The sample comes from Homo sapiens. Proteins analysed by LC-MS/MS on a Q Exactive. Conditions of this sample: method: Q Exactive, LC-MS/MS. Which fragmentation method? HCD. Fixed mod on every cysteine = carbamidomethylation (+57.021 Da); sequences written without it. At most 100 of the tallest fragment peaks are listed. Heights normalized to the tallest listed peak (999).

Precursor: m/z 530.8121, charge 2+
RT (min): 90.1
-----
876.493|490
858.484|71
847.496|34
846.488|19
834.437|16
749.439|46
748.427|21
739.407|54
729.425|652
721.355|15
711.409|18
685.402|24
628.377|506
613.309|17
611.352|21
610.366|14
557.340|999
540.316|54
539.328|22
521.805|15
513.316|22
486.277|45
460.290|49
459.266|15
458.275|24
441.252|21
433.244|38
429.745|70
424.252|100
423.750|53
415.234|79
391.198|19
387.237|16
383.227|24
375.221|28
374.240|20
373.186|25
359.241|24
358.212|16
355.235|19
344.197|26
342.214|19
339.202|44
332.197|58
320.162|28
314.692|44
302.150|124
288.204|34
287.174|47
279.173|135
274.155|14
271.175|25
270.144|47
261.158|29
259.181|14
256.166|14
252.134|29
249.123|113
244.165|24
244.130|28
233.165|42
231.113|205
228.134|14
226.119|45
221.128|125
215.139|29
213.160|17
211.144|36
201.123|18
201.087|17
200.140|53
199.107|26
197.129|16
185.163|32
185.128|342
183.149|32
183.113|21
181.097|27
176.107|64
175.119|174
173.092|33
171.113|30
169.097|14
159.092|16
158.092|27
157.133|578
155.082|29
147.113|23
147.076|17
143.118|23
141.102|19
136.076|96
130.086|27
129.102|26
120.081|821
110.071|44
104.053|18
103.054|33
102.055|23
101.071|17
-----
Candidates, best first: {"ALFTAPTAIR": "confident"}
Modifications: none
Formula: C49H81N13O13
Theoretical neutral mass: 1059.6077 Da
Cleavages seen: 8 of 9
Protein match: Acyl-CoA synthetase short-chain family member 3, mitochondrial (ACSS3, Q9H6R3)
Protein positions: 389-398
Annotation: 557.340 y5 | 120.081 F immonium | 729.425 y7 | 157.133 a2 | 628.377 y6 | 876.493 y8 | 185.128 b2 | 231.113 int FT-H2O | 175.119 y1 | 279.173 y5++ | 221.128 int FT-CO | 302.150 int FTA-H2O | 249.123 int FT | 415.234 b4-H2O | 858.484 y8-H2O | 429.745 y8-H2O++ | 332.197 b3 | 540.316 y5-NH3 | 460.290 y4 | 270.144 int TAP | 314.692 y6++ | 233.165 int LF-CO | 433.244 b4 | 288.204 y2 | 173.092 int TA | 171.113 int PT-CO | 261.158 int LF | 155.082 int TA-H2O | 252.134 int TAP-H2O | 320.162 int FTA | 158.092 y1-NH3 | 181.097 int PT-H2O | 199.107 int PT | 271.175 y2-NH3 | 359.241 y3 | 383.227 int PTAI | 539.328 y5-H2O | 611.352 y6-NH3 | 141.102 int AP-CO | 342.214 y3-NH3 | 711.409 y7-H2O | 521.805 precursor-H2O++ | 169.097 int AP | 610.366 y6-H2O